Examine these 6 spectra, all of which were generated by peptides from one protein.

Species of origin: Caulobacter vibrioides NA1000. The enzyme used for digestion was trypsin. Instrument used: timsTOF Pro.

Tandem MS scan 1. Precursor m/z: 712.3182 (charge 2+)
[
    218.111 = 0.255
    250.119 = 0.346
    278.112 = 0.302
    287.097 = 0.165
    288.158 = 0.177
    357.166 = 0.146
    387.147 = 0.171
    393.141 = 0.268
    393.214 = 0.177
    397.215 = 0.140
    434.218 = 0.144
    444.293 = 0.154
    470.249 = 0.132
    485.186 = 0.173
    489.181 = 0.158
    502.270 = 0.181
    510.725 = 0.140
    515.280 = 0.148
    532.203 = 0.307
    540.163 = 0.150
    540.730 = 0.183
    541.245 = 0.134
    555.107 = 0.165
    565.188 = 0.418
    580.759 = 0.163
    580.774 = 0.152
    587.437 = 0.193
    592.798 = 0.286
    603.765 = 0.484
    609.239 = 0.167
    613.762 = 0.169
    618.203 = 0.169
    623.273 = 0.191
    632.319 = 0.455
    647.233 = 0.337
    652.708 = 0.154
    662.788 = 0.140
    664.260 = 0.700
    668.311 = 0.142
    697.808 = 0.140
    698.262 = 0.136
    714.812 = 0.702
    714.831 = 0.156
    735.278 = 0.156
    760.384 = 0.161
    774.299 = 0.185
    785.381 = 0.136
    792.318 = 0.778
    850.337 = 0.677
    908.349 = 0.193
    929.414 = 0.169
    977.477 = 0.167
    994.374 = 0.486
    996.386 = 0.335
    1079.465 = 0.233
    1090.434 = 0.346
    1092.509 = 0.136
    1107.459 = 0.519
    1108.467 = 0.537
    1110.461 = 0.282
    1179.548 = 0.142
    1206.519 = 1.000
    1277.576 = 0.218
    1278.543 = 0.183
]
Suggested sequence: NYDGDVQSDIVAQ [very strong]
Peak labels:
218.111,y2
250.119,a2
278.112,b2
393.141,b3
565.188,b5
632.319,y6
647.233,b6-NH3
664.260,b6
760.384,y7
774.299,b7-H2O
792.318,b7
994.374,b9
1079.465,a10
1090.434,b10-NH3
1107.459,b10
1108.467,b10 iso1
1206.519,b11
1277.576,b12

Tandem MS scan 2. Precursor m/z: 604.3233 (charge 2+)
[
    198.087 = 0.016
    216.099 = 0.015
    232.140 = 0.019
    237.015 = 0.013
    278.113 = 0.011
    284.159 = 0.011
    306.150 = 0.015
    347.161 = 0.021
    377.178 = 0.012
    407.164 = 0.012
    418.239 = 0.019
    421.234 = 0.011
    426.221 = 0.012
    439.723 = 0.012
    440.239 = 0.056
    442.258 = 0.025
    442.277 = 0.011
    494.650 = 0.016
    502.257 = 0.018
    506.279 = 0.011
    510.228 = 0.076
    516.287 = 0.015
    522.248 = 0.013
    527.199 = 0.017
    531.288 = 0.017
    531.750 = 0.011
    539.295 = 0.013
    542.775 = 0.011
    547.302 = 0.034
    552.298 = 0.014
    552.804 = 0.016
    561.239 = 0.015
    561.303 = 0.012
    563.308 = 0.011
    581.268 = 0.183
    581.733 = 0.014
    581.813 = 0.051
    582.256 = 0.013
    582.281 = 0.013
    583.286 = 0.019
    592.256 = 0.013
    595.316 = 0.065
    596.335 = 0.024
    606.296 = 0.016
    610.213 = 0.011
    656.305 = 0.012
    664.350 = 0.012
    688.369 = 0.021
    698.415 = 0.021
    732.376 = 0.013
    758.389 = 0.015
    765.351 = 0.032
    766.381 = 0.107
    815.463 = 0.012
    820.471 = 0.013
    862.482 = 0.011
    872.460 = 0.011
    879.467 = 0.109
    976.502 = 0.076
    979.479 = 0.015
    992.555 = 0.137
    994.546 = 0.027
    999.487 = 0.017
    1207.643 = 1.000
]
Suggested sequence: NTILK[Carbamidomethyl]AYDGR [strong]
Peak labels:
198.087,b2-H2O
216.099,b2
232.140,y2
347.161,y3
440.239,y7 2+
442.258,b4
510.228,y4
547.302,y9 2+
581.268,y5
595.316,parent-H2O 2+
698.415,b6
766.381,y6
879.467,y7
976.502,b8
992.555,y8
1207.643,parent

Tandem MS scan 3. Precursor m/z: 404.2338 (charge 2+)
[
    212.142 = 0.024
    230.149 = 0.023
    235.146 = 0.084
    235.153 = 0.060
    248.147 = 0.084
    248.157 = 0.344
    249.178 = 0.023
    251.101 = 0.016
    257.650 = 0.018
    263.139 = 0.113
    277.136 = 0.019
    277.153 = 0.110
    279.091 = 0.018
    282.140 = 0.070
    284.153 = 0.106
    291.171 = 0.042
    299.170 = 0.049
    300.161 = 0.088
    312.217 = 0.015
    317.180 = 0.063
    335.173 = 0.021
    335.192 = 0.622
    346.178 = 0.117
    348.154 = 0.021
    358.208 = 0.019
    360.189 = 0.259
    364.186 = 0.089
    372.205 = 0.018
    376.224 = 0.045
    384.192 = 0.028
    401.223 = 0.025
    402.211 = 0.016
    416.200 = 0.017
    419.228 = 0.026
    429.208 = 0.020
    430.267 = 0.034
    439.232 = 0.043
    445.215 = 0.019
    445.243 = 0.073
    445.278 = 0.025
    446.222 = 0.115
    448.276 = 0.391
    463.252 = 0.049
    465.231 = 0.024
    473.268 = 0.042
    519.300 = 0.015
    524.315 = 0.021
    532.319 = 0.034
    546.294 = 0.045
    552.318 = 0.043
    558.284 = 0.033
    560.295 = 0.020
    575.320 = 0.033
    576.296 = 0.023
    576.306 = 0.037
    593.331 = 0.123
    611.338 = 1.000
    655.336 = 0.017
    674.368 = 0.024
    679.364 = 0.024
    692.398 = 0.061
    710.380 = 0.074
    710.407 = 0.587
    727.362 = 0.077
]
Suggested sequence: PVYLSTK [very strong]
Peak labels:
230.149,y2-H2O
248.157,y2
263.139,internal VY
277.153,internal YL
317.180,y3-H2O
335.192,y3
346.178,internal YLS-H2O
360.189,b3
364.186,internal YLS
376.224,internal VYL
430.267,y4-H2O
448.276,y4
463.252,internal VYLS
465.231,internal YLST
593.331,y5-H2O
611.338,y5
692.398,y6-H2O
710.407,y6

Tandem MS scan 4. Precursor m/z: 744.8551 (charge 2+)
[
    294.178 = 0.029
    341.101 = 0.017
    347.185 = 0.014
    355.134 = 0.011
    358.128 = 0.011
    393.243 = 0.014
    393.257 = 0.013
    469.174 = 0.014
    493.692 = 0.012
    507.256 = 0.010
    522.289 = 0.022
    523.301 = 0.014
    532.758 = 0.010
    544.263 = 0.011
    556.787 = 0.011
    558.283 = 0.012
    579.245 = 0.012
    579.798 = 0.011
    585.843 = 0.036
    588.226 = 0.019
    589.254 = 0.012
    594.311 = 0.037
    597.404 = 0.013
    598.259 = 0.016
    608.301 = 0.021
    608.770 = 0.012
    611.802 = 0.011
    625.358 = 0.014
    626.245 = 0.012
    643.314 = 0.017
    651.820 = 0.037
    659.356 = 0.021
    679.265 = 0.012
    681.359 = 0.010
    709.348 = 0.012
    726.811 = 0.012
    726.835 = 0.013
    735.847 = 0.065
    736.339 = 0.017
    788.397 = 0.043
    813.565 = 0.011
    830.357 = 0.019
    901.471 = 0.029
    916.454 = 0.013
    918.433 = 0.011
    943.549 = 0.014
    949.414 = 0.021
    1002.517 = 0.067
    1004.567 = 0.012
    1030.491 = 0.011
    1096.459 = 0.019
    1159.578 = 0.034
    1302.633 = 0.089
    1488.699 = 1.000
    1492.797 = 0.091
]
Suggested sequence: GEDGQTIEHEVFK [very strong]
Peak labels:
294.178,y2
393.243,y3
469.174,b5-H2O
522.289,y4
556.787,y9-H2O 2+
588.226,b6
589.254,b11-H2O 2+
594.311,y10 2+
598.259,b11 2+
643.314,y11-NH3 2+
651.820,y11 2+
659.356,y5
735.847,parent-H2O 2+
736.339,parent-NH3 2+
788.397,y6
830.357,b8
901.471,y7
949.414,b9-H2O
1002.517,y8
1096.459,b10
1302.633,y11
1488.699,parent

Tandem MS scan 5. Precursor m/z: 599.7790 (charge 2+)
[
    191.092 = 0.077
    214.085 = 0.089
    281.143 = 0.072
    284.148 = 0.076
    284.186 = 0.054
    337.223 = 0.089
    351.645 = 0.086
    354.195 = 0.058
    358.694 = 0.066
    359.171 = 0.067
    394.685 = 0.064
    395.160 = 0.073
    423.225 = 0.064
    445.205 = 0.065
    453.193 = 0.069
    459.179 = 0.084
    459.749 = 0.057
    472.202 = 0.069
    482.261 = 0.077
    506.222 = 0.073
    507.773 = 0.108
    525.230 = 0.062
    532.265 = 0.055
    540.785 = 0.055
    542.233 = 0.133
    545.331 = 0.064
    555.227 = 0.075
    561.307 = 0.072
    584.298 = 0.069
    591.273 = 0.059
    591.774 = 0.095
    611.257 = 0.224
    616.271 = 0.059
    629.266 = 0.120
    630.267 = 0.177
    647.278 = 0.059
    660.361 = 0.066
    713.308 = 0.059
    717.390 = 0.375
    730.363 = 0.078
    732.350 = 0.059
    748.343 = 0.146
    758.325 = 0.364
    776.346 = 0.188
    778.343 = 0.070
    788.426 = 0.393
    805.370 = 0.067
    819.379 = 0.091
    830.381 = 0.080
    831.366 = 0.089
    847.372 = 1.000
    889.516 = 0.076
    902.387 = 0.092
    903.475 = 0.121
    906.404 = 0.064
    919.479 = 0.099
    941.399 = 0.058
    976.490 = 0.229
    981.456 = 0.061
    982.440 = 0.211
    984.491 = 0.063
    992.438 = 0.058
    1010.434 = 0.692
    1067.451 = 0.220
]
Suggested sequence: DFAHASFAYGL [very strong]
Peak labels:
423.225,y4
453.193,b4-H2O
525.230,b10-H2O 2+
542.233,b5
591.273,parent-NH3 2+
611.257,b6-H2O
629.266,b6
758.325,b7-H2O
819.379,a8
847.372,b8
982.440,a9
992.438,b9-H2O
1010.434,b9
1067.451,b10

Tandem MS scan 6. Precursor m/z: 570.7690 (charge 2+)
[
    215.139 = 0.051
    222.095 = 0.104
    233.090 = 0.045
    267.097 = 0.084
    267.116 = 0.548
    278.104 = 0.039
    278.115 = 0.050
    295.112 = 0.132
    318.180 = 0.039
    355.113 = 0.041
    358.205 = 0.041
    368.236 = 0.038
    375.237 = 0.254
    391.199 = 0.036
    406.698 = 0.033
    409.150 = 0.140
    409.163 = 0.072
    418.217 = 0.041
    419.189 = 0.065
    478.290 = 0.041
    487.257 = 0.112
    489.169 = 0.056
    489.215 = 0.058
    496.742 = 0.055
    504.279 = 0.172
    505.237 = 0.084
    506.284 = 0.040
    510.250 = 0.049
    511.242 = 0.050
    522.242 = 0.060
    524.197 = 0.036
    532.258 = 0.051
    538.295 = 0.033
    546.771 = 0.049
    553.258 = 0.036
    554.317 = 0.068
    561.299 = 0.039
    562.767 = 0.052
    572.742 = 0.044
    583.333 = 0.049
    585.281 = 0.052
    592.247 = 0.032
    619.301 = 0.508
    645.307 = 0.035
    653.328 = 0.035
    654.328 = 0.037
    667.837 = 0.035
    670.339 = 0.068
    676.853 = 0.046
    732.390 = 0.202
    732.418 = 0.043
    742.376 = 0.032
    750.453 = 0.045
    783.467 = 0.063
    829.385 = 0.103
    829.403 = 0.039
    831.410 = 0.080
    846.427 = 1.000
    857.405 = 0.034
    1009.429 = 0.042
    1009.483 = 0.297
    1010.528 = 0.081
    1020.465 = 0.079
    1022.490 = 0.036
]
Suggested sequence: MYNLDESIR [very strong]
Peak labels:
267.116,a2
278.115,internal YN
295.112,b2
358.205,y3-NH3
375.237,y3
391.199,internal YNL
409.150,b3
487.257,y4-NH3
496.742,y8-NH3 2+
504.279,y4
522.242,b4
619.301,y5
732.390,y6
829.403,y7-NH3
846.427,y7
1009.483,y8

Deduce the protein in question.
Isocitrate dehydrogenase [NADP] (CCNA_02607, A0A0H3C9I5).

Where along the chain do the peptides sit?
GEDGQTIEHEVFK (158-170), MYNLDESIR (180-188), DFAHASFAYGL (189-199), PVYLSTK (204-210), NTILKAYDGR (211-220), NYDGDVQSDIVAQ (269-281).

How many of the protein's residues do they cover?
16% of the protein: 63 of 403 residues.